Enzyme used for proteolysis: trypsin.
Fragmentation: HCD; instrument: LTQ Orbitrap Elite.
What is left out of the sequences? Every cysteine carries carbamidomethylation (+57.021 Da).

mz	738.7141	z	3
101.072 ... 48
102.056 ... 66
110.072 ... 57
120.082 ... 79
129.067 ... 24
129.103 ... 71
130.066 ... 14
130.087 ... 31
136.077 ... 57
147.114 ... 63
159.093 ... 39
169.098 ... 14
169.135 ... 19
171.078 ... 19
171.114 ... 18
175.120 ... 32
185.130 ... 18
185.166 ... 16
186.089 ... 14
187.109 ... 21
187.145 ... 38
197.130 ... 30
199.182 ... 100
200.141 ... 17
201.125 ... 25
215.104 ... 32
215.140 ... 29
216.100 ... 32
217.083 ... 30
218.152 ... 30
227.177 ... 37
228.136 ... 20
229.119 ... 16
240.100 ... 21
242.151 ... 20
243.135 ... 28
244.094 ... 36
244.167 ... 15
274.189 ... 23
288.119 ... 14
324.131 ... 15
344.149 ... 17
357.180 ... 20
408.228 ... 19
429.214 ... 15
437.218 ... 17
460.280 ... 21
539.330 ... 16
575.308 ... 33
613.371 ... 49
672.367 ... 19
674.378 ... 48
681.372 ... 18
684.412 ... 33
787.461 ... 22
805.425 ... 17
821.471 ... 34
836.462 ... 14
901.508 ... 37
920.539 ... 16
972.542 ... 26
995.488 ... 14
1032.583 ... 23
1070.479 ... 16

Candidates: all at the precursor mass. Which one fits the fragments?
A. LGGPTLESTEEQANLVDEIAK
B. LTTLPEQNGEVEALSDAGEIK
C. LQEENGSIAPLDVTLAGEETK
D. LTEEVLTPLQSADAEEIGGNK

A, peptide LGGPTLESTEEQANLVDEIAK. Matching b and y ions: 10 for A, 2 for B, 3 for C and 2 for D.

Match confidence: firm, 99%
Peaks accounted for: 101.072 imm(Q), 102.056 imm(E), 129.103 y1-H2O+, 130.087 y1-NH3+, 147.114 y1+, 171.114 b2+, 200.141 a3+, 201.125 y2-NH3+, 218.152 y2+, 228.136 b3+, 344.149 int VDE, 408.228 b5-H2O+, 460.280 y4+, 575.308 y5+, 674.378 y6+, 787.461 y7+, 901.508 y8+, 972.542 y9+